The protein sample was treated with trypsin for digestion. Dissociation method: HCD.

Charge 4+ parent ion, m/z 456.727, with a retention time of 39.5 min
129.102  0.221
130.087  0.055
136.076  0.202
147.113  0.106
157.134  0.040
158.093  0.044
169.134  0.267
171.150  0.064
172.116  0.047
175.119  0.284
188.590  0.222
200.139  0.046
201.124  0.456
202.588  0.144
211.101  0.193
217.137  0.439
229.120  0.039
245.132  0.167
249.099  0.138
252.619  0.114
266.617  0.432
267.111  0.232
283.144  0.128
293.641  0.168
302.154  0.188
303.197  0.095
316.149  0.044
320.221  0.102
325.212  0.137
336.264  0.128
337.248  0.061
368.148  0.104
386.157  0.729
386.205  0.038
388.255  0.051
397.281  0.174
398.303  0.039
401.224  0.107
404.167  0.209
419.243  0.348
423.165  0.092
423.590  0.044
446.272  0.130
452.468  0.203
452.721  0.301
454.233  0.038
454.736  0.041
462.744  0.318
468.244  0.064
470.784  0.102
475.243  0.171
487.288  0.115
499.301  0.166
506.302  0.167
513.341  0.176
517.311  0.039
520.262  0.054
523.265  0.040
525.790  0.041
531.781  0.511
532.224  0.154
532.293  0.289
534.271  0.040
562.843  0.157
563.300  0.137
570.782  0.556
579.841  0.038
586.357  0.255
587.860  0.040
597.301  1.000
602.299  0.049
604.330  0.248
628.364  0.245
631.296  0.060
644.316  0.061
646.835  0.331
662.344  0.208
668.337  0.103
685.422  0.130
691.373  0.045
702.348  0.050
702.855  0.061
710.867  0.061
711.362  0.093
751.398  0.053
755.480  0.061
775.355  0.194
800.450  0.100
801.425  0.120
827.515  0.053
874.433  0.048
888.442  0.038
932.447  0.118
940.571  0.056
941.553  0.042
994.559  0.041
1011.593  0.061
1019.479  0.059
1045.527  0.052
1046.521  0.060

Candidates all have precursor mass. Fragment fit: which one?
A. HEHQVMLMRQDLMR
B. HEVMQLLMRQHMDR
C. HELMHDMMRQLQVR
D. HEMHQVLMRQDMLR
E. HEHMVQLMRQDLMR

(A)
Ion types: b and y; matched: 16 for A, 4 for B, 2 for C, 6 for D and 9 for E.

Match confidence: 0.99
Ions assigned: 158.093 is y1-NH3; 175.119 is y1; 202.588 is b3(2+); 211.101 is b5(3+); 249.099 is b2-H2O; 266.617 is b4(2+); 267.111 is b2; 316.149 is b5(2+); 386.157 is b3-H2O; 404.167 is b3; 419.243 is y3; 452.468 is parent-NH3(4+); 452.721 is parent-NH3(4+) iso1; 475.243 is y7(2+); 523.265 is y8-NH3(2+); 531.781 is y8(2+); 532.224 is b4; 534.271 is y4; 597.301 is y9(2+); 631.296 is b5; 644.316 is y5-H2O; 646.835 is y10(2+); 702.348 is y11-NH3(2+); 702.855 is y11-NH3(2+) iso1; 710.867 is y11(2+); 711.362 is y11(2+) iso1; 932.447 is y7-NH3; 1045.527 is y8-NH3; 1046.521 is y8-NH3 iso1